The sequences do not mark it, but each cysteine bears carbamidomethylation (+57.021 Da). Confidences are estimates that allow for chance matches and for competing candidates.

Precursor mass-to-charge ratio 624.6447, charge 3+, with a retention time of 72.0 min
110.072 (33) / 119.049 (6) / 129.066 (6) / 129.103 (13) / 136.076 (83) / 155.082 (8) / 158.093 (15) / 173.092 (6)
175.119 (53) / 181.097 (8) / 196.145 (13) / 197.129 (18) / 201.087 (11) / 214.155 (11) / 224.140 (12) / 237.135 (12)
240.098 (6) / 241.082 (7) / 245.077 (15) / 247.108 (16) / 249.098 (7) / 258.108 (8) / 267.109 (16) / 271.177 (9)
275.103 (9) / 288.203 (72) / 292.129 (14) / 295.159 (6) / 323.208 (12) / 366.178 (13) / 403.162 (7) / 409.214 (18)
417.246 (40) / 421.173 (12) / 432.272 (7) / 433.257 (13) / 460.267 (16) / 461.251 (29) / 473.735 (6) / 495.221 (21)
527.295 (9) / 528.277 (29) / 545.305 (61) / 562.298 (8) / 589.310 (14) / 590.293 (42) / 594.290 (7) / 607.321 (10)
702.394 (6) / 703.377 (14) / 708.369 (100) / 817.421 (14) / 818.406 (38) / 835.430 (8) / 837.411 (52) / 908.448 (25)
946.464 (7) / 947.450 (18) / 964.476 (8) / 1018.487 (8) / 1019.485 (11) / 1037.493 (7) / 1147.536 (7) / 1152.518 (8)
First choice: QLVHELDEAEYQEIR, probability 0.99
Mods: none
Elemental formula: C81H126N22O29
Monoisotopic mass: 1870.9061 Da
Precursor mass error: +3.3 ppm
Bond coverage: 10 of 14
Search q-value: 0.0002
Taxon: Mus musculus
Measured neutral mass: 1870.912 Da
Fragment ions:
110.072 (33) imm H / 119.049 (6) n/a / 129.066 (6) n/a / 129.103 (13) n/a / 136.076 (83) imm Y / 155.082 (8) n/a / 158.093 (15) y(1)-NH3 / 173.092 (6) internal-EA-CO
175.119 (53) y(1) / 181.097 (8) n/a / 196.145 (13) n/a / 197.129 (18) n/a / 201.087 (11) internal-EA / 214.155 (11) a(2) / 224.140 (12) b(2)-H2O / 237.135 (12) internal-VH
240.098 (6) internal-QE-H2O / 241.082 (7) n/a / 245.077 (15) internal-DE / 247.108 (16) n/a / 249.098 (7) internal-HE-H2O / 258.108 (8) internal-QE / 267.109 (16) internal-HE / 271.177 (9) y(2)-NH3
275.103 (9) n/a / 288.203 (72) y(2) / 292.129 (14) internal-YQ / 295.159 (6) b(5)-H2O^2 / 323.208 (12) b(3)-H2O / 366.178 (13) internal-VHE / 403.162 (7) internal-EYQ-H2O / 409.214 (18) b(7)-H2O^2
417.246 (40) y(3) / 421.173 (12) internal-EYQ / 432.272 (7) n/a / 433.257 (13) n/a / 460.267 (16) b(4)-H2O / 461.251 (29) b(4)-NH3 / 473.735 (6) b(8)-H2O^2 / 495.221 (21) internal-HELD
527.295 (9) y(4)-H2O / 528.277 (29) y(4)-NH3 / 545.305 (61) y(4) / 562.298 (8) n/a / 589.310 (14) b(5)-H2O / 590.293 (42) b(5)-NH3 / 594.290 (7) n/a / 607.321 (10) b(5)
702.394 (6) b(6)-H2O / 703.377 (14) b(6)-NH3 / 708.369 (100) y(5) / 817.421 (14) b(7)-H2O / 818.406 (38) b(7)-NH3 / 835.430 (8) b(7) / 837.411 (52) y(6) / 908.448 (25) y(7)
946.464 (7) b(8)-H2O / 947.450 (18) b(8)-NH3 / 964.476 (8) b(8) / 1018.487 (8) b(9)-NH3 / 1019.485 (11) y(8)-H2O / 1037.493 (7) y(8) / 1147.536 (7) b(10)-NH3 / 1152.518 (8) y(9)

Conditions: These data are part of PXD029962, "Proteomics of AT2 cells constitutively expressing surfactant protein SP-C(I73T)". The analysed material came from Mus musculus. Experimental condition: strain: C57BL/6J; material: isolated lung alveolar type 2 cells; genotype: Sftpc I73T knock-in with Emc3 deletion in AT2 cells (I73T/CreERT;Emc3 flox/flox). The digesting enzyme was trypsin. Precursors were fragmented using HCD; instrument: Q Exactive HF.